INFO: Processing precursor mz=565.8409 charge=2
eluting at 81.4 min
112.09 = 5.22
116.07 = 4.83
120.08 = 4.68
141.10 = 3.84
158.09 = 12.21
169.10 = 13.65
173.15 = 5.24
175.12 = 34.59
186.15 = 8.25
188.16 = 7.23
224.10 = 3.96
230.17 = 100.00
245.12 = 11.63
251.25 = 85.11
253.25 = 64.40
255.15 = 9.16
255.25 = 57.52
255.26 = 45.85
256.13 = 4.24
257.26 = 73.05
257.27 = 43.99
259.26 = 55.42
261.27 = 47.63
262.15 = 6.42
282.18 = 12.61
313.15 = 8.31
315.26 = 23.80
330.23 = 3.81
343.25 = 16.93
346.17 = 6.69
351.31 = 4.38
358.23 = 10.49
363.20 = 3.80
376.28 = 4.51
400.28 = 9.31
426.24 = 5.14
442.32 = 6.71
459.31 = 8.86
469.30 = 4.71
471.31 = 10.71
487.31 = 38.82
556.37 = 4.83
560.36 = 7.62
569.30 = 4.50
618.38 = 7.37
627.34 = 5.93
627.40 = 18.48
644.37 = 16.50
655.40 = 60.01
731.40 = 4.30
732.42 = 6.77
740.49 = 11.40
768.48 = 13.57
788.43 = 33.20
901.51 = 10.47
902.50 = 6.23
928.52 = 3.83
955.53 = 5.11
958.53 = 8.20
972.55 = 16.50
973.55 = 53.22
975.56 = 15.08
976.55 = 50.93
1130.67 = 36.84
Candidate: [TMT6plex]-IGSPALTSR
Confidence: 99%
Mods: a TMT 6/10/11-plex tag on the N-terminus
Calculated mass: 1129.6658 Da
Cleavages seen: 7 of 8
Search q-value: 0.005
Source protein: Glycine hydroxymethyltransferase (MGAL_10B065489, A0A8B6D9L9)
Residues: 174-182
Protein's organism: Mytilus galloprovincialis
Precursor neutral mass: 1129.667 Da
Fragment annotation: 112.09 is R-NH3 immonium | 158.09 is y1-NH3 | 175.12 is y1 | 230.17 is whole tag | 245.12 is y2-NH3 | 256.13 is internal SPA | 262.15 is y2 | 282.18 is internal PAL | 313.15 is internal GSPA | 315.26 is a1 | 343.25 is b1 | 346.17 is y3-NH3 | 363.20 is y3 | 400.28 is b2 | 459.31 is a3 | 469.30 is b3-H2O | 487.31 is b3 | 627.34 is y6-NH3 | 627.40 is a5 | 644.37 is y6 | 655.40 is b5 | 731.40 is y7 | 740.49 is a6 | 768.48 is b6 | 788.43 is y8 | 1130.67 is precursor

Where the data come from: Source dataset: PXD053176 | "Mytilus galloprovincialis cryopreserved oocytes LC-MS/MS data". The biological source of the sample is Mytilus galloprovincialis. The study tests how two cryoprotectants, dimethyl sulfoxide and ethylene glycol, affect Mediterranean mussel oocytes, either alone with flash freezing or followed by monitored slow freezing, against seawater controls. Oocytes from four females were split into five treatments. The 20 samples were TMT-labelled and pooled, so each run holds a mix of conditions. Conditions of this sample: material: oocytes; multiplexed conditions: seawater control, DMSO 1.5 M, ethylene glycol 1.5 M, each cryoprotectant with flash freezing or monitored slow freezing; fraction: 6. Proteins were digested with trypsin. The instrument was LTQ Orbitrap Elite.